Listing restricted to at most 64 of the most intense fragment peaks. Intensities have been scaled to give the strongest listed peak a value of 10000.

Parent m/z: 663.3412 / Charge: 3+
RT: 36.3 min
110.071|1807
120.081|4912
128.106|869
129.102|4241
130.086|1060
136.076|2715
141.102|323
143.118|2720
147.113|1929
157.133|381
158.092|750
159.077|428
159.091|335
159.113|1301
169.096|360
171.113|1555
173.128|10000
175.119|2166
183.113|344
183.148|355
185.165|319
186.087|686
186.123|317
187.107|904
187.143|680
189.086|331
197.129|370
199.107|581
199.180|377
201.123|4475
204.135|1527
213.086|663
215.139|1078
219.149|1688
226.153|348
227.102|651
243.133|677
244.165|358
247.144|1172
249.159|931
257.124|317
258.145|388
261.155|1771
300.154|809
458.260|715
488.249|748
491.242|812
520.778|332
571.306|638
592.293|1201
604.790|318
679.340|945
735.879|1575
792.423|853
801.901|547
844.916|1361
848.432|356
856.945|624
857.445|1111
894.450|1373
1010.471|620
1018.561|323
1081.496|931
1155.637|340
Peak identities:
- 147.113: y1
- 204.135: y2
- 491.242: y4
- 592.293: y5
- 1155.637: y10
- 844.916: y16++
- 894.450: y17++
- 201.123: b2
- 129.102: y1-H2O
- 130.086: y1-NH3
- 186.123: y2-H2O
- 187.107: y2-NH3
- 183.113: b2-H2O
- 173.128: a2
- 110.071: imm H
Best hit: TVVSGSC(cam)AAHSLLITTE(cam)GK (confidence 40%)

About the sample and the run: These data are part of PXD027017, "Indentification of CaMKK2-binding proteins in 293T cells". The sample material stems from Homo sapiens. Flag immunoprecipitation from 293T cells overexpressing Flag-EV or Flag-CaMKK2; SDS-PAGE separation, in-gel digestion, peptide extraction; LC-MS/MS on Q Exactive; Proteome Discoverer 2.1. Recorded for this sample: strain: HEK293T; material: cells; genotype: Flag empty vector; treatment: pull-down control (Flag empty vector); extract: anti-Flag immunoprecipitate. The enzyme used for digestion was trypsin. The mass spectrometer used was Q Exactive, with HCD as the fragmentation method.